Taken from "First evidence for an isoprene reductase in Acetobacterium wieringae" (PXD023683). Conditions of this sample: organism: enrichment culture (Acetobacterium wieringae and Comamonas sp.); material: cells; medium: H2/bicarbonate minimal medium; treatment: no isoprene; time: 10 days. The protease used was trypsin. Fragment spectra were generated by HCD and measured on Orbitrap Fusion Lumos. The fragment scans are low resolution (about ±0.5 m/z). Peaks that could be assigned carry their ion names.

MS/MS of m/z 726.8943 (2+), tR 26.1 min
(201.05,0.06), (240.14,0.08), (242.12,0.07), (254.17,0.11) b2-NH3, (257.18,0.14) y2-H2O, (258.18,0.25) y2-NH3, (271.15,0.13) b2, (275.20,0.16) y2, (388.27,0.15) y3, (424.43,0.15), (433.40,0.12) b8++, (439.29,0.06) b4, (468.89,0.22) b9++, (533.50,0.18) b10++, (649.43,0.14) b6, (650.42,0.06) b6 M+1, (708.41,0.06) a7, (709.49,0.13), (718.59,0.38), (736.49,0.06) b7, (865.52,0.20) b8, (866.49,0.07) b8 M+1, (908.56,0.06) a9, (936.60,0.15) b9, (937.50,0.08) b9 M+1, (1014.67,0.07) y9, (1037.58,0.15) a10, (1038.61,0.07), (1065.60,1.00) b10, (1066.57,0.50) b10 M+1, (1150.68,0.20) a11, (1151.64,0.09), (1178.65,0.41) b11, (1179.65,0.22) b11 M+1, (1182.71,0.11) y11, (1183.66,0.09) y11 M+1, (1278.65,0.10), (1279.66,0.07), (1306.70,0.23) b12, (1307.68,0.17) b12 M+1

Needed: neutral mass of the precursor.
From (m/z − 1.00728) × 2 we get 1451.774 Da.

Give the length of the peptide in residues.
13 residues long.

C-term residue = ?
Lysine, i.e. K.

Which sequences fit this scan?
NRPAPISEAEIQK [99%]